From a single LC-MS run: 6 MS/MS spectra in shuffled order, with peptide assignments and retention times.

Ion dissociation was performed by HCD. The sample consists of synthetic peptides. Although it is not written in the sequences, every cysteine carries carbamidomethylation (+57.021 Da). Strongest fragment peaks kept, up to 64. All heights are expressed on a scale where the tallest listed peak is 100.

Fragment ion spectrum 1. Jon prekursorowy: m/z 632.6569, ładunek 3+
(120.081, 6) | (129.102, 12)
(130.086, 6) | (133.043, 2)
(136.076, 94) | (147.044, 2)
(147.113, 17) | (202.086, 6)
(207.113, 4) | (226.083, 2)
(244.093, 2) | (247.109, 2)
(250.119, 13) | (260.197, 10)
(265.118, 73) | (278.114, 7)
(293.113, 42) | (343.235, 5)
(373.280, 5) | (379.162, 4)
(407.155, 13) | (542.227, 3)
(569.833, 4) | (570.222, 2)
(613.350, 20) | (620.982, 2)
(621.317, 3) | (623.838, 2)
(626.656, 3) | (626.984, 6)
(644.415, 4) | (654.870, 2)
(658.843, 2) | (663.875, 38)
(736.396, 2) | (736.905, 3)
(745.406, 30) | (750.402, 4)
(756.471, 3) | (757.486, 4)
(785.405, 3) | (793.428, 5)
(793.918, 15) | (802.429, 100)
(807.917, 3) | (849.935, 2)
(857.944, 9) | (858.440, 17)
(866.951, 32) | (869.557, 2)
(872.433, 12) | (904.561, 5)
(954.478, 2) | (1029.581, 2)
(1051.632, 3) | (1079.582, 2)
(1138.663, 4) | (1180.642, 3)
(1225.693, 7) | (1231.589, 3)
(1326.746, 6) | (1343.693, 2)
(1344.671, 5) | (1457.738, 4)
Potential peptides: {"YENYTSSFFIRDIIK": "99%"}
Ions assigned: 147.113 = y1 +K, 260.197 = y2 +I, 373.280 = y3 +I, 644.415 = y5 +RD, 757.486 = y6 +I, 904.561 = y7 +F, 1051.632 = y8 +F, 1138.663 = y9 +S, 569.833 = y9^2+, 1225.693 = y10 +S, 613.350 = y10^2+, 1326.746 = y11 +T, 663.875 = y11^2+, 745.406 = y12^2+ +Y, 802.429 = y13^2+ +N, 866.951 = y14^2+ +E, 293.113 = b2 +YE, 407.155 = b3 +N, 570.222 = b4 +Y, 129.102 = y1-H2O, 130.086 = y1-NH3, 654.870 = y11-H2O^2+, 736.396 = y12-H2O^2+, 793.428 = y13-H2O^2+, 793.918 = y13-NH3^2+, 857.944 = y14-H2O^2+, 858.440 = y14-NH3^2+, 265.118 = a2, 379.162 = a3, 542.227 = a4, 626.656 = prec-H2O^3+, 626.984 = prec-NH3^3+, 226.083 = int. EN-H2O, 244.093 = int. EN, 250.119 = int. NY-CO, 278.114 = int. NY, 120.081 = immonium F, 136.076 = immonium Y
RT: 48.2 min

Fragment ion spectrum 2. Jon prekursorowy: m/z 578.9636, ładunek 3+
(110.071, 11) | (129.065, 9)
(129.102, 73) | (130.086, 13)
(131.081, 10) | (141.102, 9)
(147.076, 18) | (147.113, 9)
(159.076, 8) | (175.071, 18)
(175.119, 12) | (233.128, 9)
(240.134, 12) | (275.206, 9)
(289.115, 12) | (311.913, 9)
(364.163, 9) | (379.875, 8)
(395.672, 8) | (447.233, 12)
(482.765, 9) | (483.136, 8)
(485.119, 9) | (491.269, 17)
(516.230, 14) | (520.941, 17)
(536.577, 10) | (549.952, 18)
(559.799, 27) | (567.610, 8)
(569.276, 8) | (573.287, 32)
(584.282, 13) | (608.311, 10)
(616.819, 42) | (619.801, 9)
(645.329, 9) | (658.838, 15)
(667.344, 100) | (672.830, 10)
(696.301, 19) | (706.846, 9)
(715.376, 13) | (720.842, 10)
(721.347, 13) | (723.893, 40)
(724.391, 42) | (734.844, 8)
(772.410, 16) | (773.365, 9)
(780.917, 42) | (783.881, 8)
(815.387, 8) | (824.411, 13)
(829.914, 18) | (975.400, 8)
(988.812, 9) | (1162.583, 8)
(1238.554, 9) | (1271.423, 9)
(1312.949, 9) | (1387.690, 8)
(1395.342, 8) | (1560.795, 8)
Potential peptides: {"SSNLTNHQRIHSGQR": "99%"}
Ions assigned: 175.119 = y1 +R, 447.233 = y4 +SGQ, 584.282 = y5 +H, 491.269 = y8^2+ +QRI, 559.799 = y9^2+ +H, 616.819 = y10^2+ +N, 667.344 = y11^2+ +T, 723.893 = y12^2+ +L, 1560.795 = y13 +N, 780.917 = y13^2+, 520.941 = y13^3+, 824.411 = y14^2+ +S, 549.952 = y14^3+, 175.071 = b2 +SS, 289.115 = b3 +N, 482.765 = y8-NH3^2+, 608.311 = y10-NH3^2+, 658.838 = y11-NH3^2+, 715.376 = y12-NH3^2+, 772.410 = y13-NH3^2+, 147.076 = a2, 573.287 = prec-NH3^3+, 110.071 = immonium H, 724.391 = y12^2+ iso1
RT: 10.6 min

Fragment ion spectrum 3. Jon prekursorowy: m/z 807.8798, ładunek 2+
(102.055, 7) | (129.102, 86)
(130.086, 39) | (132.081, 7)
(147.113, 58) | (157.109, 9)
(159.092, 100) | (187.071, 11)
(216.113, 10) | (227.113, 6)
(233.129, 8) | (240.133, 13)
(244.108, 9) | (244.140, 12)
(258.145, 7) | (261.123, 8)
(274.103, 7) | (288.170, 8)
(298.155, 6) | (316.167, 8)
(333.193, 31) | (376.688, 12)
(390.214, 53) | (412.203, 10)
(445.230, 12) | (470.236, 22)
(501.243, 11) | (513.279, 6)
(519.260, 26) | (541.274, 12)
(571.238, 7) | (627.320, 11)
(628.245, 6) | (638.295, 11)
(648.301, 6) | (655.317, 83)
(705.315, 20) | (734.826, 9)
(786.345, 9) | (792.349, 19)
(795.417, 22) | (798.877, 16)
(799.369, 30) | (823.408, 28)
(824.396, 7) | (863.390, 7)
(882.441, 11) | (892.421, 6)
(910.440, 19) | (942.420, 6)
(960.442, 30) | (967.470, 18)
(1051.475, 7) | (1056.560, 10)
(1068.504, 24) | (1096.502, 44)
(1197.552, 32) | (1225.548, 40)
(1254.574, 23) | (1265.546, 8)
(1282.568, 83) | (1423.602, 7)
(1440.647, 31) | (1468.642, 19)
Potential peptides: {"RSPEANPASGEEGWK": "99%"}
Ions assigned: 147.113 = y1 +K, 333.193 = y2 +W, 390.214 = y3 +G, 519.260 = y4 +E, 648.301 = y5 +E, 705.315 = y6 +G, 792.349 = y7 +S, 863.390 = y8 +A, 960.442 = y9 +P, 244.140 = b2 +RS, 470.236 = b4 +PE, 541.274 = b5 +A, 655.317 = b6 +N, 376.688 = b7^2+ +P, 823.408 = b8 +A, 412.203 = b8^2+, 910.440 = b9 +S, 1096.502 = b11 +GE, 1225.548 = b12 +E, 1282.568 = b13 +G, 1468.642 = b14 +W, 734.826 = b14^2+, 129.102 = y1-H2O, 130.086 = y1-NH3, 316.167 = y2-NH3, 501.243 = y4-H2O, 1440.647 = y14-H2O, 227.113 = b2-NH3, 638.295 = b6-NH3, 892.421 = b9-H2O, 1265.546 = b13-NH3, 513.279 = a5, 627.320 = a6, 795.417 = a8, 882.441 = a9, 1068.504 = a11, 1197.552 = a12, 1254.574 = a13, 798.877 = prec-H2O^2+, 799.369 = prec-NH3^2+, 187.071 = int. GE, 216.113 = int. GW-CO, 244.108 = int. GW, 274.103 = int. SGE, 571.238 = int. PASGEE, 102.055 = immonium E, 159.092 = immonium W
RT: 21.7 min

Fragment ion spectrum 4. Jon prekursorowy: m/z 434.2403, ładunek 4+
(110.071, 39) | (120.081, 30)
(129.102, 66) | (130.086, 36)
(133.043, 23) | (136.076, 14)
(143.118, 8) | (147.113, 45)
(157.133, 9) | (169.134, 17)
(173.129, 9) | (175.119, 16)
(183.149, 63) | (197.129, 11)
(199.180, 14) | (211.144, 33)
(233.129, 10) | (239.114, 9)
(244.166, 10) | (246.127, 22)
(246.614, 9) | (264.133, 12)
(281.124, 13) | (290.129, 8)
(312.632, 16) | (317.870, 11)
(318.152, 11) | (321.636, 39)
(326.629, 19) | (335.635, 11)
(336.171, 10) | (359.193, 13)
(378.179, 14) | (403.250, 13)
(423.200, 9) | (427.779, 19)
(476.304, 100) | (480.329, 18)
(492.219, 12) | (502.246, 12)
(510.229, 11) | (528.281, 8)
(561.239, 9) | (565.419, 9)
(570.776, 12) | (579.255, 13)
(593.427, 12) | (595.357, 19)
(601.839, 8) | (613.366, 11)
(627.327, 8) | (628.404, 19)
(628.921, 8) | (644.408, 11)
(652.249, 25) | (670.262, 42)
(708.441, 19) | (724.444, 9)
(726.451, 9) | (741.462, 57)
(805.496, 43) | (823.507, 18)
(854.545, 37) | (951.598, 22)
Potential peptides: {"PTHSSCIPLLRLPDK": "99%"}
Ions assigned: 147.113 = y1 +K, 359.193 = y3 +PD, 741.462 = y6 +LRL, 854.545 = y7 +L, 427.779 = y7^2+, 951.598 = y8 +P, 476.304 = y8^2+, 317.870 = y8^3+, 336.171 = b3 +PTH, 423.200 = b4 +S, 510.229 = b5 +S, 670.262 = b6 +C, 335.635 = b6^2+, 129.102 = y1-H2O, 130.086 = y1-NH3, 724.444 = y6-NH3, 318.152 = b3-H2O, 492.219 = b5-H2O, 246.614 = b5-H2O^2+, 652.249 = b6-H2O, 326.629 = b6-H2O^2+, 183.149 = int. IP-CO, 211.144 = int. IP, 239.114 = int. TH, 480.329 = int. PLLR, 110.071 = immonium H, 133.043 = immonium C(cam)
RT: 37.3 min

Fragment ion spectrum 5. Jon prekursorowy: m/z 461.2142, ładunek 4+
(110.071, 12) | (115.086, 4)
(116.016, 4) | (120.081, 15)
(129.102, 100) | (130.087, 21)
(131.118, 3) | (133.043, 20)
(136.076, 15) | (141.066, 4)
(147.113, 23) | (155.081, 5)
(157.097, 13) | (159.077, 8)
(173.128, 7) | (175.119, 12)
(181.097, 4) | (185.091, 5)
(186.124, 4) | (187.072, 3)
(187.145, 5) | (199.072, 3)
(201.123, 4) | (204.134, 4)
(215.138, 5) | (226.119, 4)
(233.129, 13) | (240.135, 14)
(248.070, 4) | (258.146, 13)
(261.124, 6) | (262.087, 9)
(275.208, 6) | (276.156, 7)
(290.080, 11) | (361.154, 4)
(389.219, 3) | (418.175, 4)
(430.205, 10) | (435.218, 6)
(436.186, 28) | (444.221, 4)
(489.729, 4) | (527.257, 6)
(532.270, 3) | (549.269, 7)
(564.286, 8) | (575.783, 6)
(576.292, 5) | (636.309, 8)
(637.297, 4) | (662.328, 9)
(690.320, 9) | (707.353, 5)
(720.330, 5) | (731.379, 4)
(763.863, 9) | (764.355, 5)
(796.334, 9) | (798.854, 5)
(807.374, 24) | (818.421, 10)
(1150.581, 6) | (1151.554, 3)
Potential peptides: {"MPSGERPYKCSICEK": "99%"}
Ions assigned: 147.113 = y1 +K, 276.156 = y2 +E, 436.186 = y3 +C, 549.269 = y4 +I, 636.309 = y5 +S, 796.334 = y6 +C, 763.863 = y12^2+, 807.374 = y13^2+ +S, 129.102 = y1-H2O, 130.087 = y1-NH3, 258.146 = y2-H2O, 418.175 = y3-H2O, 798.854 = y13-NH3^2+, 361.154 = int. CSI, 389.219 = int. PYK, 430.205 = int. SGER, 527.257 = int. PSGER, 133.043 = immonium C(cam), 136.076 = immonium Y
RT: 19.0 min

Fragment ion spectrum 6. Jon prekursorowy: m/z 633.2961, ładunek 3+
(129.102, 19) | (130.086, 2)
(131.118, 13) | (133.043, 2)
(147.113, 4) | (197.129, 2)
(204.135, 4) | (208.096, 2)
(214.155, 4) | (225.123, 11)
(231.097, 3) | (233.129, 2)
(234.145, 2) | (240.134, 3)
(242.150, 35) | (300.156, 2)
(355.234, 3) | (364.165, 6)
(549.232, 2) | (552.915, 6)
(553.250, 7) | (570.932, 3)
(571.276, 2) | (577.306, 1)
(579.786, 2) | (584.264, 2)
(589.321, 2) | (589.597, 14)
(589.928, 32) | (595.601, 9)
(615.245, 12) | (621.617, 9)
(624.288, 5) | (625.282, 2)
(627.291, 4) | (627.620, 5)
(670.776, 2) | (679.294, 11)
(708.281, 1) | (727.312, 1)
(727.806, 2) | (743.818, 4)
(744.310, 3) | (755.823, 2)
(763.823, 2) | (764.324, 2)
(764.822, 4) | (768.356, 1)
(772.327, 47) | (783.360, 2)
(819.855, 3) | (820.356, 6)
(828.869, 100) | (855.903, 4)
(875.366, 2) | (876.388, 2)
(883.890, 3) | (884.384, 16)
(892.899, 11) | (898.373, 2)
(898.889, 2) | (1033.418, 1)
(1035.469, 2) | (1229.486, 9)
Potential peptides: {"IQLGEKPYRCCECGK": "99%"}
Ions assigned: 147.113 = y1 +K, 204.135 = y2 +G, 364.165 = y3 +C, 1229.486 = y9, 615.245 = y9^2+, 679.294 = y10^2+ +K, 743.818 = y11^2+ +E, 772.327 = y12^2+ +G, 828.869 = y13^2+ +L, 552.915 = y13^3+, 892.899 = y14^2+ +Q, 595.601 = y14^3+, 242.150 = b2 +IQ, 355.234 = b3 +L, 876.388 = b14^2+, 129.102 = y1-H2O, 130.086 = y1-NH3, 670.776 = y10-NH3^2+, 820.356 = y13-NH3^2+, 883.890 = y14-H2O^2+, 884.384 = y14-NH3^2+, 225.123 = b2-NH3, 214.155 = a2, 627.291 = prec-H2O^3+, 627.620 = prec-NH3^3+, 300.156 = int. LGE, 133.043 = immonium C(cam), 553.250 = y13^3+ iso1
RT: 20.6 min